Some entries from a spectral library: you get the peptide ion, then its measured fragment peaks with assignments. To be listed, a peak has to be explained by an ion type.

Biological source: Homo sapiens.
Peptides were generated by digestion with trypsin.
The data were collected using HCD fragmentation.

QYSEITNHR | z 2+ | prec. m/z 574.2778
136.075 | 10 "imm Y"
175.119 | 16 "y1"
199.071 | 8 "int. SE-H2O"
217.082 | 14 "int. SE"
264.134 | 19 "y4(2+)"
274.119 | 15 "b2-H2O"
312.176 | 10 "y2"
426.220 | 13 "y3"
490.197 | 15 "b4-H2O"
491.177 | 10 "b4-NH3"
510.244 | 15 "y8(2+)"
527.267 | 83 "y4"
565.277 | 78 "prec-H2O(2+)"
565.767 | 80 "prec-NH3(2+)"
640.351 | 56 "y5"
769.398 | 19 "y6"
856.425 | 100 "y7"
Certainty: very strong